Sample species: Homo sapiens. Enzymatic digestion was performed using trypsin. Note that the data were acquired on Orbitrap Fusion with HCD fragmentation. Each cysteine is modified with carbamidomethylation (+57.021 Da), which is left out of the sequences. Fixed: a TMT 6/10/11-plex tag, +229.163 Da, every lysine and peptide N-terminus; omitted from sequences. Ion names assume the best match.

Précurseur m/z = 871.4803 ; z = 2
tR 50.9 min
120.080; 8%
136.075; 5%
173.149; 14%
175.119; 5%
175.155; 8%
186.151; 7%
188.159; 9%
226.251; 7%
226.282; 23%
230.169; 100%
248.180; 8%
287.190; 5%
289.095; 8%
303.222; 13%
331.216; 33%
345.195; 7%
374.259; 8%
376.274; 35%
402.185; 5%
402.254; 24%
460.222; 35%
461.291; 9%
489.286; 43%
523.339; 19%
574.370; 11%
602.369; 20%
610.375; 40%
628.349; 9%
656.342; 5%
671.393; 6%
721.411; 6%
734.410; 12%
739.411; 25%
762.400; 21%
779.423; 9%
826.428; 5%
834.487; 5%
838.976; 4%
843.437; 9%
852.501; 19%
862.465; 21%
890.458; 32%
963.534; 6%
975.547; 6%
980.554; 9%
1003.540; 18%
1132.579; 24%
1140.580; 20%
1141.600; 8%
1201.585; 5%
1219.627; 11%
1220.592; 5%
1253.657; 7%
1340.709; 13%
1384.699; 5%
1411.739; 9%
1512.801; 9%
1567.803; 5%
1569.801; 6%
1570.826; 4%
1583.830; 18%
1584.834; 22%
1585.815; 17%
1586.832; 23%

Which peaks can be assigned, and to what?
376.274 -> y1 +K | 523.339 -> y2 +F | 610.375 -> y3 +S | 739.411 -> y4 +E | 852.501 -> y5 +L | 980.554 -> y6 +Q | 1140.580 -> y7 +C | 1253.657 -> y8 +L | 1340.709 -> y9 +S | 1411.739 -> y10 +A | 331.216 -> b1 +T | 402.254 -> b2 +A | 489.286 -> b3 +S | 602.369 -> b4 +L | 762.400 -> b5 +C | 890.458 -> b6 +Q | 1003.540 -> b7 +L | 1132.579 -> b8 +E | 1219.627 -> b9 +S | 721.411 -> y4-H2O | 834.487 -> y5-H2O | 963.534 -> y6-NH3 | 303.222 -> a1 | 374.259 -> a2 | 461.291 -> a3 | 574.370 -> a4 | 975.547 -> a7 | 862.465 -> prec-H2O^2 | 289.095 -> internal-CQ | 120.080 -> immonium F | 230.169 -> cleaved tag

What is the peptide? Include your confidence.
TASLCQLESFK - 99%

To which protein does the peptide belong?
Tumor protein p63-regulated gene 1-like protein (TPRG1L, Q5T0D9), residues 203 to 213.

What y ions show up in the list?
y1, y2, y3, y4, y5, y6, y7, y8, y9 and y10.

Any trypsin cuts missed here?
No.